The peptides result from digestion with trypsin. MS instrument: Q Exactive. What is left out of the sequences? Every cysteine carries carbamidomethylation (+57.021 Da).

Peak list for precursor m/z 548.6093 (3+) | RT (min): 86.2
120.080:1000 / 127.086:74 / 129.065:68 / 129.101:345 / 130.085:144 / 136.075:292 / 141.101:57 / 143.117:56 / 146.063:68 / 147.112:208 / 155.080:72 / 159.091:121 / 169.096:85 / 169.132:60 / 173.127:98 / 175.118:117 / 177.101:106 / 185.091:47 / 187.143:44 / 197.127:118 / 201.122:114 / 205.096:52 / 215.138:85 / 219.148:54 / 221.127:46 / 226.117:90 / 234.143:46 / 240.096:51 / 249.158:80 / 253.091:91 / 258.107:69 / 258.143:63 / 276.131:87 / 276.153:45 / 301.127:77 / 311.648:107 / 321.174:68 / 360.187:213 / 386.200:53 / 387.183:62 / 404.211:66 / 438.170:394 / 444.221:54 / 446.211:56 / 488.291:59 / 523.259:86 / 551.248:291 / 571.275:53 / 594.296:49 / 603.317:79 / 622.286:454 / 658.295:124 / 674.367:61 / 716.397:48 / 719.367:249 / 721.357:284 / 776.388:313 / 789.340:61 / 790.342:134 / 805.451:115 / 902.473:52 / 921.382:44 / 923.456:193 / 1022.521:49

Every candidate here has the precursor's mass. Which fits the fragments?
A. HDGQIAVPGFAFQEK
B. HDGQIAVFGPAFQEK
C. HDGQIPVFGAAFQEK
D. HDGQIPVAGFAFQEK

The answer is B, HDGQIAVFGPAFQEK. The counts of b and y ions that match are 12 for A, 14 for B, 8 for C and 8 for D.

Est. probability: 99%
Peaks accounted for: 120.080 (imm F); 127.086 (int(GP-CO)); 129.101 (y_1-H2O); 130.085 (y_1-NH3); 141.101 (int(PA-CO)); 147.112 (y_1); 155.080 (int(GP)); 169.096 (int(PA)); 177.101 (int(FG-CO)); 205.096 (int(FG)); 226.117 (int(GPA)); 240.096 (int(QE-H2O)); 253.091 (b_2); 258.107 (int(QE)); 258.143 (y_2-H2O); 276.131 (b_5++); 276.153 (y_2); 311.648 (b_6++); 360.187 (y_6++); 386.200 (y_3-H2O); 387.183 (y_3-NH3); 404.211 (y_3); 438.170 (b_4); 444.221 (int(PAFQ)); 523.259 (a_5); 551.248 (b_5); 594.296 (a_6); 622.286 (b_6); 719.367 (y_6); 721.357 (b_7); 776.388 (y_7); 923.456 (y_8); 1022.521 (y_9)